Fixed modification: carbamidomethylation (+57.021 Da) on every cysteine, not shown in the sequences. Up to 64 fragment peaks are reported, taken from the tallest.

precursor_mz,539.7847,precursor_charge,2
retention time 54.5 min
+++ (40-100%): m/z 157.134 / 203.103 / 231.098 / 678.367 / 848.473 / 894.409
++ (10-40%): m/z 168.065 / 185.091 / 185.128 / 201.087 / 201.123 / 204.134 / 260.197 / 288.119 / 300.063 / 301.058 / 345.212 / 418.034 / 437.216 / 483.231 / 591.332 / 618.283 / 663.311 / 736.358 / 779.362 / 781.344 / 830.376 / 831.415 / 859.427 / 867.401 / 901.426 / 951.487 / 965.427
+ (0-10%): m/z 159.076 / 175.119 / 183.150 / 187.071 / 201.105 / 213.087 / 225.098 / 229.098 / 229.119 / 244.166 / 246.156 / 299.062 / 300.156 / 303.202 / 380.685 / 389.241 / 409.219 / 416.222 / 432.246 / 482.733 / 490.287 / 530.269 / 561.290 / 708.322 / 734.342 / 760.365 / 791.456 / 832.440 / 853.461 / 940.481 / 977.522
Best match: TEGISTTELK
Posterior probability: 99%
PTMs: none
Elemental formula: C45H79N11O19
Calculated monoisotopic mass: 1077.5554 Da
Precursor error: -0.5 ppm
Matched intensity: 35%
Source protein: Glycerol-3-phosphate cytidyltransferase (tagD2, O67380)
Protein's organism: Aquifex aeolicus
Order taken from the database: L9-K10
Explained peaks: a(2) (203.103); b(2)-H2O (213.087); b(2) (231.098); y(2) (260.197); b(3) (288.119); int(EGI) (300.156); y(3) (389.241); y(4) (490.287); y(5) (591.332); y(6) (678.367); y(7) (791.456); y(8) (848.473); y(9) (977.522)

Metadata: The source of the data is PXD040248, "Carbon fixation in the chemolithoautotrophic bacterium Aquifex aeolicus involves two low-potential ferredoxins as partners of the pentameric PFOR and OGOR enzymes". Sample origin: Aquifex aeolicus. Recorded for this sample: strain: VF5; material: cells; medium: SME mineral medium with thiosulfate under H2/CO2; time: late exponential phase; extract: total protein extract (5% SDS), S-Trap digestion. Digestion: trypsin. Instrument = Q Exactive; fragmentation = HCD.